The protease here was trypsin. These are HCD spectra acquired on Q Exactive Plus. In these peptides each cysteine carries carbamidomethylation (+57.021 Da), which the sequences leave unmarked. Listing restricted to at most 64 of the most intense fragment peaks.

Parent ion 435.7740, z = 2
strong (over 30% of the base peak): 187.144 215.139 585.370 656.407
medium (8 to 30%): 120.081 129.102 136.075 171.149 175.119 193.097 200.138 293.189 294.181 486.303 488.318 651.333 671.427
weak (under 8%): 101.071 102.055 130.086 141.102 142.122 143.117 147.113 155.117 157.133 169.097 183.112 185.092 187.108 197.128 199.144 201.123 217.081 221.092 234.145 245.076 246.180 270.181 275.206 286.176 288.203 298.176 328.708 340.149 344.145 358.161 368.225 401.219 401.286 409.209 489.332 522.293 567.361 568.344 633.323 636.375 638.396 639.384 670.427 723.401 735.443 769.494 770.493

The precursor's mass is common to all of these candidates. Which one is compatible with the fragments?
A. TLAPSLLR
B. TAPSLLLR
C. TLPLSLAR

TLAPSLLR, listed as A. Matches (b and y ions) = 11 for A, 4 for B and 5 for C.

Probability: 0.99
Identified fragments: 175.119 = y1 | 288.203 = y2 | 401.286 = y3 | 488.318 = y4 | 585.370 = y5 | 293.189 = y5²⁺ | 656.407 = y6 | 328.708 = y6²⁺ | 769.494 = y7 | 215.139 = b2 | 286.176 = b3 | 567.361 = y5-H2O | 568.344 = y5-NH3 | 638.396 = y6-H2O | 639.384 = y6-NH3 | 197.128 = b2-H2O | 187.144 = a2 | 141.102 = int(AP-CO) | 169.097 = int(AP) | 183.112 = int(SL-H2O) | 185.092 = int(PS) | 201.123 = int(SL) | 298.176 = int(PSL)